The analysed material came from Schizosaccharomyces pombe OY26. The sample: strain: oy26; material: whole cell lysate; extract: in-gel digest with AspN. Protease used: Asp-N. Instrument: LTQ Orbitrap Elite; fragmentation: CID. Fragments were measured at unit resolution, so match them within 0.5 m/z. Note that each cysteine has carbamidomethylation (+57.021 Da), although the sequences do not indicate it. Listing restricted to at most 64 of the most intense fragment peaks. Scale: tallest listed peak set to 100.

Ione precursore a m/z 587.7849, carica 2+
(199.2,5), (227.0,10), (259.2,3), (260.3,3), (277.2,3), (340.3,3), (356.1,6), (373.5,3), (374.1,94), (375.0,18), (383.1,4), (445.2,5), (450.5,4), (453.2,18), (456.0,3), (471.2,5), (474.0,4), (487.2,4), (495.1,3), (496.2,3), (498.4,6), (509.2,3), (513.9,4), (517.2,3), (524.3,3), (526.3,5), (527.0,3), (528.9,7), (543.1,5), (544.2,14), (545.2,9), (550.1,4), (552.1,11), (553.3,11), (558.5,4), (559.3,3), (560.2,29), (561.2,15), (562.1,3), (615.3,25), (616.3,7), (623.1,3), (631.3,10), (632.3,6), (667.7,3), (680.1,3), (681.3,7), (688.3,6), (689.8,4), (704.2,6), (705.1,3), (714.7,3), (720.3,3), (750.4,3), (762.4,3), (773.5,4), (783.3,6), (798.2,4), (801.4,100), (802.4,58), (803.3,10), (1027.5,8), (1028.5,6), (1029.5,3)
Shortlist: {"DPSLFAGLPEE": "99%"}
Mods: none
Mass error: -0.1 ppm
From protein: Maintenance of telomere capping protein 1 (SPCC1322.09, O94548)
Organism: Schizosaccharomyces pombe
Observed mass: 1173.555 Da
Peaks accounted for: y(3)-H2O = 356.1; y(3) = 374.1; y(3) M+1 = 375.0; y(4) = 487.2; y(5)-H2O = 526.3; y(5) = 544.2; b(5) = 560.2; y(6) = 615.3; y(6) M+1 = 616.3; b(6) = 631.3; b(7) = 688.3; y(7) = 762.4; b(8)-H2O = 783.3; b(8) = 801.4; b(8) M+1 = 802.4; b(10) = 1027.5; b(10) M+1 = 1028.5